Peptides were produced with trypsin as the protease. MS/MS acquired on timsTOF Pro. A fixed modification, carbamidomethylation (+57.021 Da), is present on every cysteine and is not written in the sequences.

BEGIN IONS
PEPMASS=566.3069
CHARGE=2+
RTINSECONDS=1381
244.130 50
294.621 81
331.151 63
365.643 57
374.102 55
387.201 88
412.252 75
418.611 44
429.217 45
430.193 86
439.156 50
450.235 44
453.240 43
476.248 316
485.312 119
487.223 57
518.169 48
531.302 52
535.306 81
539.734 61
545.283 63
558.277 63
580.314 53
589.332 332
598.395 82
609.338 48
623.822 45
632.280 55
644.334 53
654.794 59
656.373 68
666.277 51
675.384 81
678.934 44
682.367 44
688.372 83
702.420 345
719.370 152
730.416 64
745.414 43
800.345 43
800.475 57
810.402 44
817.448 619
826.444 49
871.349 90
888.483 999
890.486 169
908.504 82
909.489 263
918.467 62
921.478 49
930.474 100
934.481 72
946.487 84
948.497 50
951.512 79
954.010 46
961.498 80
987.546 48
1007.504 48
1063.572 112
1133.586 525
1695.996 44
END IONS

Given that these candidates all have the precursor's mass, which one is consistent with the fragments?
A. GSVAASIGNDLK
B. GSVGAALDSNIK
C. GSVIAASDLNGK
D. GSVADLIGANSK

Answer: D

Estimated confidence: 99%
Fragment matches: y9 888.483; y8 817.448; y7 702.420; y6 589.332; y5 476.248; b5 430.193; b7 656.373; b3 244.130; y10 987.546